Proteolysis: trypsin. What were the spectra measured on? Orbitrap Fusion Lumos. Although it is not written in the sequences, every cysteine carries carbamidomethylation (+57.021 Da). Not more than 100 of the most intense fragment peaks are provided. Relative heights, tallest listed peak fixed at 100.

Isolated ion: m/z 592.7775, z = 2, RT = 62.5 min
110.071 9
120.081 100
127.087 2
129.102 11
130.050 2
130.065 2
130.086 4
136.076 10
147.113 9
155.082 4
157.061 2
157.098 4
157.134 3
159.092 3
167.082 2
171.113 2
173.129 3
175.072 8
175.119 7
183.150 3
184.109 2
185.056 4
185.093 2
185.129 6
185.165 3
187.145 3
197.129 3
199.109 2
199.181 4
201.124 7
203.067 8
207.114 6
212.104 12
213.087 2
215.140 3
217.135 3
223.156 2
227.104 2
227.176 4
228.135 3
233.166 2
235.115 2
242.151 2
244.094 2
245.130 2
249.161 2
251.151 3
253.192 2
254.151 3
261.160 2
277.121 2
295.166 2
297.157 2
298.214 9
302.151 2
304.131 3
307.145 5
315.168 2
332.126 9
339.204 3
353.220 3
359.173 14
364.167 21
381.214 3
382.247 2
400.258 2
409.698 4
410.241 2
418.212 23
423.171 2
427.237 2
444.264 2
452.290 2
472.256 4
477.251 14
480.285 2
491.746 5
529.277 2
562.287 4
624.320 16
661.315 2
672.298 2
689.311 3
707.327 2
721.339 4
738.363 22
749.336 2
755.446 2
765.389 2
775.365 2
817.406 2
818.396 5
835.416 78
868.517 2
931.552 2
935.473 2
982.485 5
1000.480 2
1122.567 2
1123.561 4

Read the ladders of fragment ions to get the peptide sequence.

Taking the precursor at m/z 592.7775 with its charge of 2+, we get a neutral mass of 1183.540 Da.

From the C-terminus, the y series, with water plus one proton (19.018) as its origin:
y1 147.113: +128.095 = K
y2 307.145: +160.032 = C(+57.02)
y3 364.167: +57.022 = G
y4 477.251: +113.084 = L/I
y5 624.320: +147.069 = F
y6 738.363: +114.043 = N
y7 835.416: +97.053 = P
y8 982.485: +147.069 = F
Delta mass, final y ion to intact peptide (MH+): 202.06 = tentatively A + M, or D + S, order unknown

That gives [gap 202.06]FPNFLGCK; these steps do not settle the rest. Any L could be I.

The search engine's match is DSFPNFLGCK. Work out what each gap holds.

DS accounts for the 202.06 gap (calc. 202.059).
Peptide mass: 1183.533 Da (calculated).

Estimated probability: 0.99
Interpreted peaks: 147.11 = y1 | 307.15 = y2 | 364.17 = y3 | 477.25 = y4 | 624.32 = y5 | 738.36 = y6 | 835.42 = y7 | 418.21 = y7 2+ | 982.49 = y8 | 491.75 = y8 2+ | 203.07 = b2 | 129.10 = y1-H2O | 130.09 = y1-NH3 | 721.34 = y6-NH3 | 818.40 = y7-NH3 | 409.70 = y7-NH3 2+ | 185.06 = b2-H2O | 332.13 = b3-H2O | 175.07 = a2 | 171.11 = int LG | 184.11 = int PN-CO | 212.10 = int PN | 217.14 = int FP-CO | 233.17 = int FL-CO | 245.13 = int FP | 261.16 = int FL | 359.17 = int FPN | 472.26 = int PNFL | 529.28 = int PNFLG | 689.31 = int PNFLGC | 120.08 = imm(F)